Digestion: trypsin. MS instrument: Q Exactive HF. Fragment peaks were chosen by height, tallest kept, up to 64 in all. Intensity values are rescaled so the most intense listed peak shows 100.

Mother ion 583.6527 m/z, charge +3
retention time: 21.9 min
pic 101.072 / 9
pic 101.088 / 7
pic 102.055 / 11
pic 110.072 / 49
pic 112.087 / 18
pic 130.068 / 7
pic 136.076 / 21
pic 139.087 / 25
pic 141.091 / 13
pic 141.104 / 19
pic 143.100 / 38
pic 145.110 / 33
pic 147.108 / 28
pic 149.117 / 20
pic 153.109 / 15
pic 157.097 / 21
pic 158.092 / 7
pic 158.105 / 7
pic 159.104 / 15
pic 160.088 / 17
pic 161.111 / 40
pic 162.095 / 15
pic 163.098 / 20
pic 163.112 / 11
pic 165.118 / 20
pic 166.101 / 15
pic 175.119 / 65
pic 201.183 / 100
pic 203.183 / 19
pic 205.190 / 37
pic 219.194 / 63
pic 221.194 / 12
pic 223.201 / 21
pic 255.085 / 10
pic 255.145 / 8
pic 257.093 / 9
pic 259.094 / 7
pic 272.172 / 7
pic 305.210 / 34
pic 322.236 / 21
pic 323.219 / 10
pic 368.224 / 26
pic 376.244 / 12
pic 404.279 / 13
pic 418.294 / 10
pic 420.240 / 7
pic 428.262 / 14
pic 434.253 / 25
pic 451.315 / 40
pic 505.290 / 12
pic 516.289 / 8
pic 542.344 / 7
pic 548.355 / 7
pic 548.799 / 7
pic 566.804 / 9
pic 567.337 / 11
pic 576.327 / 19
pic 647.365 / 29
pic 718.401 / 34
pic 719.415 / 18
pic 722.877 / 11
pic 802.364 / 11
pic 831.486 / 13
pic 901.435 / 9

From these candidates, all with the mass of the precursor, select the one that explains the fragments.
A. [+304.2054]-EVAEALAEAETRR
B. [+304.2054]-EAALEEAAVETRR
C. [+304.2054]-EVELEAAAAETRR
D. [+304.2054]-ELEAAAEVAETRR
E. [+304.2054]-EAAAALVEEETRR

Choice E ([+304.2054]-EAAAALVEEETRR).

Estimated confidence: confident
Fragment matches: 102.06 immonium E | 112.09 immonium R-17 | 158.09 y1-17 | 175.12 y1 | 305.21 intact tag | 434.25 b1 | 505.29 b2 | 576.33 b3 | 647.37 b4 | 718.40 b5 | 802.36 y6-17 | 831.49 b6 | 901.44 y7-17